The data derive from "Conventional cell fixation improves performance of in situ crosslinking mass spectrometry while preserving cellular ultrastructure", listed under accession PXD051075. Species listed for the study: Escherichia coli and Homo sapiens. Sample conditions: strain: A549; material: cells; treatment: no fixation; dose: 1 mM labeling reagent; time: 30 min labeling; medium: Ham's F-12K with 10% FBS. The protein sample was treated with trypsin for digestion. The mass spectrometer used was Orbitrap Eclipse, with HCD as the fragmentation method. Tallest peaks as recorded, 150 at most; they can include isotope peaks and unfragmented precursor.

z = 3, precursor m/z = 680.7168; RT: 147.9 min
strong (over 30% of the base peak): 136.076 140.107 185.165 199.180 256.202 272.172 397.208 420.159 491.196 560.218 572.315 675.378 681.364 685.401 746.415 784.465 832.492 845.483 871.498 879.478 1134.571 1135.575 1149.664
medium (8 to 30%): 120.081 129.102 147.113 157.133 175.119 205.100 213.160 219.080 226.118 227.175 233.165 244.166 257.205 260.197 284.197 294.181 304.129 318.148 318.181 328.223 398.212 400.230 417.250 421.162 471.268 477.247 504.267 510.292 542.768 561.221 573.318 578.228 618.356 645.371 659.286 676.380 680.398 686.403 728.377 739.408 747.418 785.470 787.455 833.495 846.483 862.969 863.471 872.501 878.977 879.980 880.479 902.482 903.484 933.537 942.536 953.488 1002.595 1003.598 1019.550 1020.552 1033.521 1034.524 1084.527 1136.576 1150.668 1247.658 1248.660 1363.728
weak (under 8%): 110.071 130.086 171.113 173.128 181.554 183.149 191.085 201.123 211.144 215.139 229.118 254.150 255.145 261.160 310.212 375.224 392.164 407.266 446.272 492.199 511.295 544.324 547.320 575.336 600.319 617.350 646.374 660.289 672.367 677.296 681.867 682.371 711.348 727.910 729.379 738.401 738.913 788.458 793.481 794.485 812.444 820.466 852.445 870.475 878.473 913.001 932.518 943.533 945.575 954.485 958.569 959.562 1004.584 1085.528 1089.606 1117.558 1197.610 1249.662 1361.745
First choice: K(prop)VPDK(prop)LLDSSTVTHLFK
Assignment confidence: 75%
Runners-up: n/a
Observed mass: 2039.129 Da
Ion assignments: 110.071 -> immonium H, 120.081 -> immonium F, 129.102 -> y1-18, 130.086 -> y1-17, 147.113 -> y1, 157.133 -> a1, 256.202 -> a2, 257.205 -> a2 isotope, 284.197 -> b2, 294.181 -> y2, 407.266 -> y3, 544.324 -> y4, 645.371 -> y5, 646.374 -> y5 isotope, 672.367 -> y12-17^2, 793.481 -> b6, 794.485 -> b6 isotope, 845.483 -> y7, 846.483 -> y7 isotope, 878.977 -> y15^2, 932.518 -> y8, 1019.550 -> y9, 1020.552 -> y9 isotope, 1117.558 -> y10-17, 1134.571 -> y10, 1135.575 -> y10 isotope, 1136.576 -> y10 2nd isotope, 1247.658 -> y11, 1248.660 -> y11 isotope, 1249.662 -> y11 2nd isotope